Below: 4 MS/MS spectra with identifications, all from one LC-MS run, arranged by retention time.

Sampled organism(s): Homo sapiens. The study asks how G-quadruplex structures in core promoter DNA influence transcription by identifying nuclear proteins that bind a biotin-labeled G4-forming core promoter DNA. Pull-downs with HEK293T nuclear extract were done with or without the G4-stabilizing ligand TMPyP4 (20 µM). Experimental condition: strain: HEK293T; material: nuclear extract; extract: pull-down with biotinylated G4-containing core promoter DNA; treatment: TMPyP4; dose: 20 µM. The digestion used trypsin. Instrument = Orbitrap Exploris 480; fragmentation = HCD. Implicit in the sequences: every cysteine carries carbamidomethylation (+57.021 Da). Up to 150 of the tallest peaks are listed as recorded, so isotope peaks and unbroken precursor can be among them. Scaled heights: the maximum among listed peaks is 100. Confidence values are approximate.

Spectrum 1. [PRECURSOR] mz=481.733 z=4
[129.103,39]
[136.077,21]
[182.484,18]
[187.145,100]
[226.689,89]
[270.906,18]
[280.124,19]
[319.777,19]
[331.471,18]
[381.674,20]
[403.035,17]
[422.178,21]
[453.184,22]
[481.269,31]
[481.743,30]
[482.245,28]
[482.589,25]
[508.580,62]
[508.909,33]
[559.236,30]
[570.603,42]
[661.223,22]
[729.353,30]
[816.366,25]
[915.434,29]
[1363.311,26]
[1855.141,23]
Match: TLDAHEDKVWGLHCSR (0.90)
Chemical formula: C82H126N26O26S
Bonds covered: 6 of 15
Taxon: Homo sapiens
Residues the ladder does not order: T1-L2, D3-A4, H5-V9, G11-L12, C14-R16
Peaks accounted for:
m/z 187.15: a2
m/z 508.58: y12+++
m/z 570.60: y14+++
m/z 559.24: y4
m/z 729.35: y6
m/z 915.43: y7
m/z 422.18: y3
m/z 280.12: y4++

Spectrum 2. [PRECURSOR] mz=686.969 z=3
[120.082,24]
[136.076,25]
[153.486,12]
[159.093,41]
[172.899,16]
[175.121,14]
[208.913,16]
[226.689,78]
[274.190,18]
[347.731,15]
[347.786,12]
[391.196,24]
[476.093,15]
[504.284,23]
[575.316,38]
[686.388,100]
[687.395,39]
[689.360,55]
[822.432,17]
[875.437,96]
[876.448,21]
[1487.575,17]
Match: AEQM[Oxidation]FGEM[Oxidation]EVWNAISER (0.90)
Chemical formula: C87H131N23O31S2
Bonds covered: 6 of 16
Taxon: Homo sapiens
Residues the ladder does not order: A1-V10, S15-E16
Peaks accounted for:
m/z 875.44: y7
m/z 689.36: y6
m/z 159.09: immonium W
m/z 575.32: y5
m/z 120.08: immonium F
m/z 391.20: y3
m/z 504.28: y4
m/z 876.45: y7 isotope
m/z 175.12: y1

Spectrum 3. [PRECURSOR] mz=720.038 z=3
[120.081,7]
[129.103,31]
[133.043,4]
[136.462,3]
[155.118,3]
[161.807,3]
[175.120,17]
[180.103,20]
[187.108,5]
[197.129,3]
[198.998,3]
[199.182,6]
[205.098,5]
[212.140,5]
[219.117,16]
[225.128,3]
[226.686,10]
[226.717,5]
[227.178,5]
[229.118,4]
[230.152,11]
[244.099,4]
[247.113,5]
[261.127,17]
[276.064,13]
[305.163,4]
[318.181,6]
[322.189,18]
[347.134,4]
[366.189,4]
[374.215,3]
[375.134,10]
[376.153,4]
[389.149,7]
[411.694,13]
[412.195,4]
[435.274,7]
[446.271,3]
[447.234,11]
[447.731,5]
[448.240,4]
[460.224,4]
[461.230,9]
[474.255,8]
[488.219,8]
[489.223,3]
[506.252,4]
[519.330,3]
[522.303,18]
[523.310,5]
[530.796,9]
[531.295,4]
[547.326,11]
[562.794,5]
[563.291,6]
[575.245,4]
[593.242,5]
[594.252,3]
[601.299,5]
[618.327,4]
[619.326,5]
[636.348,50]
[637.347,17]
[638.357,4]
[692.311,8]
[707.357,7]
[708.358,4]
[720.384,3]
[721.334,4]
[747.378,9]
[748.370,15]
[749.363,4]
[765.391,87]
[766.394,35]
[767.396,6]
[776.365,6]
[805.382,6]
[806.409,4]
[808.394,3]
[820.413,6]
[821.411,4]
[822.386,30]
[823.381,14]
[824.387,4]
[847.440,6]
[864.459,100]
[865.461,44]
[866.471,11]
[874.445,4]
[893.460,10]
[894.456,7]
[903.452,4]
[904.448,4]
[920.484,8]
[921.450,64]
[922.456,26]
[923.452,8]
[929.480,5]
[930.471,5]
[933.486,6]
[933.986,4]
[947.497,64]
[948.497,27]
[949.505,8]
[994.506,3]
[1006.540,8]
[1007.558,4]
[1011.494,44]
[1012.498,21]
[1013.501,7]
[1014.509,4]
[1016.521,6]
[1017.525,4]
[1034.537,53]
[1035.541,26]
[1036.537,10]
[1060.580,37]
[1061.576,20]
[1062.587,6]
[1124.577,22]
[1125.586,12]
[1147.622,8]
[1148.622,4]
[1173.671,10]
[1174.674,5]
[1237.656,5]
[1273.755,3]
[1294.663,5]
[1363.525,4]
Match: TKGFLCDVIIM[Oxidation]VENSIFR (0.98)
Chemical formula: C96H156N24O28S2
Bonds covered: 14 of 17
Taxon: Homo sapiens
Residues the ladder does not order: T1-K2, G3-L5
Peaks accounted for:
m/z 864.46: y7
m/z 765.39: y6
m/z 921.45: b8
m/z 947.50: y8-CH4SO
m/z 1034.54: b9
m/z 636.35: y5
m/z 1011.49: y8
m/z 865.46: y7 isotope
m/z 1060.58: y9-CH4SO
m/z 766.39: y6 isotope
m/z 822.39: b7
m/z 948.50: y8-CH4SO isotope
m/z 1035.54: b9 isotope
m/z 922.46: b8 isotope
m/z 1124.58: y9
m/z 1012.50: y8 isotope
m/z 1061.58: y9-CH4SO isotope
m/z 522.30: y4
m/z 322.19: y2
m/z 261.13: internal IM[Oxidation]
m/z 175.12: y1
m/z 637.35: y5 isotope
m/z 219.12: internal M[Oxidation]V-CO
m/z 748.37: y6-NH3
m/z 411.69: b7++
m/z 276.06: internal CD
m/z 1125.59: y9 isotope
m/z 547.33: b5
m/z 230.15: b2
m/z 866.47: y7 2nd isotope
m/z 375.13: internal CDV
m/z 1036.54: b9 2nd isotope
m/z 1173.67: y10-CH4SO
m/z 893.46: a8
m/z 747.38: y6-H2O
m/z 461.23: b8++
m/z 530.80: y9-CH4SO++
m/z 923.45: b8 2nd isotope
m/z 949.51: y8-CH4SO 2nd isotope
m/z 474.26: y8-CH4SO++
m/z 1147.62: b10
m/z 488.22: internal LCDV
m/z 1006.54: a9
m/z 435.27: y3
m/z 894.46: a8 isotope
m/z 389.15: internal LCD
m/z 1013.50: y8 2nd isotope
m/z 120.08: immonium F
m/z 707.36: b6
m/z 767.40: y6 2nd isotope
m/z 1062.59: y9-CH4SO 2nd isotope
m/z 199.18: internal II-CO
m/z 847.44: y7-NH3
m/z 1016.52: b9-H2O
m/z 563.29: y9++ isotope
m/z 318.18: internal GFL
m/z 205.10: internal GF
m/z 227.18: internal II
m/z 523.31: y4 isotope
m/z 247.11: internal M[Oxidation]V
m/z 1174.67: y10-CH4SO isotope
m/z 562.79: y9++
m/z 1237.66: y10
m/z 1294.66: b11
m/z 212.14: b2-H2O
m/z 133.04: immonium C(cam)
m/z 506.25: y8++
m/z 1017.53: b9-H2O isotope
m/z 904.45: b8-H2O isotope
m/z 229.12: internal VE
m/z 412.20: b7++ isotope
m/z 531.30: y9-CH4SO++ isotope
m/z 903.45: b8-H2O
m/z 806.41: y13++
m/z 376.15: internal M[Oxidation]VE
m/z 305.16: y2-NH3
m/z 708.36: b6 isotope
m/z 1148.62: b10 isotope
m/z 1014.51: y8 3rd isotope
m/z 489.22: internal LCDV isotope
m/z 519.33: a5
m/z 374.22: internal IIM[Oxidation]

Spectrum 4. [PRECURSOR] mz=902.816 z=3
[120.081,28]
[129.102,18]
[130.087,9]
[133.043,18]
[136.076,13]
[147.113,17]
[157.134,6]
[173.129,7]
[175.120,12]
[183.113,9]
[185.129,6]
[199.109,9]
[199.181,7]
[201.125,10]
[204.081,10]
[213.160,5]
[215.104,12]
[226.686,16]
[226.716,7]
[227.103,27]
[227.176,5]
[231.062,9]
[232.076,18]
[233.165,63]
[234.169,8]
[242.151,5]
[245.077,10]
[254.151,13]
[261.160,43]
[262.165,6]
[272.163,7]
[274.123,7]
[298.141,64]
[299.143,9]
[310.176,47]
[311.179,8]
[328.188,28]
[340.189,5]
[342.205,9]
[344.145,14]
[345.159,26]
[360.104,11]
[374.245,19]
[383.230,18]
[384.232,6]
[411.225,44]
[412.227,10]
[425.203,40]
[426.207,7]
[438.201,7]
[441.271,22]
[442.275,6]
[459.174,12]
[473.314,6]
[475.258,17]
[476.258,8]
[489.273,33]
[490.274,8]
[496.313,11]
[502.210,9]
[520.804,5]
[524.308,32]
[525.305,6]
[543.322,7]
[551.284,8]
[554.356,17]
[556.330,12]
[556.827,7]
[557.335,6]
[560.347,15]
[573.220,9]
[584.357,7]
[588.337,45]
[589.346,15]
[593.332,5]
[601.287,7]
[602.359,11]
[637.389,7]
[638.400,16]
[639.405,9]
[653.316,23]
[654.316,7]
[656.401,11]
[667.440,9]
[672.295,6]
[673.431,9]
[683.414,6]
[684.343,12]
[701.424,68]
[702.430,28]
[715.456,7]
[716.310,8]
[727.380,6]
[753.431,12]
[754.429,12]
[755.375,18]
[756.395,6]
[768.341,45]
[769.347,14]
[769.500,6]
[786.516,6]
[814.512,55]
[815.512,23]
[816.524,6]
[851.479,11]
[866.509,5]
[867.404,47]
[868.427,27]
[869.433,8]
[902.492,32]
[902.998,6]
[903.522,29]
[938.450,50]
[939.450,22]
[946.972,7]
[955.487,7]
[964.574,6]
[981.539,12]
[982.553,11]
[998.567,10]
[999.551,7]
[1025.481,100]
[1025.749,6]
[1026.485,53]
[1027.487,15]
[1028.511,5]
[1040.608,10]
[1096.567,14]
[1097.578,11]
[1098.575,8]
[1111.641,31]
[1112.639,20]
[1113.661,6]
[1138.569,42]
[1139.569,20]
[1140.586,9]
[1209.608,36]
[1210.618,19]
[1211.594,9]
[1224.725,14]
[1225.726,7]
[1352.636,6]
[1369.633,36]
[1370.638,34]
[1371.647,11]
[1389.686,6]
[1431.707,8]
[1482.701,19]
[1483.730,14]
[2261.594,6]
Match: FILDVLLPEAIICAISAVDEVDYK (0.99)
Chemical formula: C125H200N26O38S
Bonds covered: 20 of 23
Taxon: Homo sapiens
Residues the ladder does not order: F1-I2, P8-E9, E20-V21
Peaks accounted for:
m/z 1025.48: y9
m/z 701.42: b6
m/z 298.14: internal PEA
m/z 233.17: a2
m/z 814.51: b7
m/z 1026.49: y9 isotope
m/z 938.45: y8
m/z 310.18: y2
m/z 867.40: y7
m/z 768.34: y6
m/z 588.34: b5
m/z 411.23: internal LPEA
m/z 261.16: b2
m/z 1138.57: y10
m/z 425.20: y3
m/z 1369.63: y12
m/z 1209.61: y11
m/z 1370.64: y12 isotope
m/z 489.27: b4
m/z 524.31: internal PEAII
m/z 1111.64: b10
m/z 120.08: immonium F
m/z 328.19: internal LDV
m/z 702.43: b6 isotope
m/z 227.10: internal PE
m/z 345.16: internal ICA
m/z 815.51: b7 isotope
m/z 653.32: y5
m/z 939.45: y8 isotope
m/z 441.27: internal ILDV
m/z 1112.64: b10 isotope
m/z 1139.57: y10 isotope
m/z 374.25: b3
m/z 1210.62: y11 isotope
m/z 133.04: immonium C(cam)
m/z 232.08: internal CA
m/z 129.10: y1-H2O
m/z 147.11: y1
m/z 589.35: b5 isotope
m/z 1027.49: y9 2nd isotope
m/z 560.35: a5
m/z 344.15: internal VDE
m/z 769.35: y6 isotope
m/z 1224.73: b11
m/z 254.15: internal AIS-H2O
m/z 136.08: immonium Y
m/z 459.17: internal DEVD
m/z 684.34: internal PEAIIC
m/z 215.10: internal DV
m/z 1371.65: y12 2nd isotope
m/z 412.23: internal LPEA isotope
m/z 204.08: internal CA-CO
m/z 201.13: internal IS
m/z 245.08: internal DE
m/z 1040.61: b9
m/z 673.43: a6
m/z 199.11: internal PE-CO
m/z 342.21: internal ILD
m/z 183.11: internal IS-H2O
m/z 299.14: internal PEA isotope
m/z 130.09: y1-NH3
m/z 311.18: y2 isotope
m/z 234.17: a2 isotope
m/z 490.27: b4 isotope
m/z 426.21: y3 isotope
m/z 199.18: internal IL-CO
m/z 654.32: y5 isotope
m/z 173.13: internal IS-CO
m/z 272.16: internal AIS
m/z 946.97: y17++
m/z 274.12: internal IC
m/z 1225.73: b11 isotope
m/z 683.41: b6-H2O
m/z 157.13: internal AI-CO
m/z 185.13: internal AI
m/z 262.17: b2 isotope
m/z 442.28: internal ILDV isotope
m/z 786.52: a7
m/z 227.18: internal IL
m/z 213.16: internal VL
m/z 340.19: internal LPE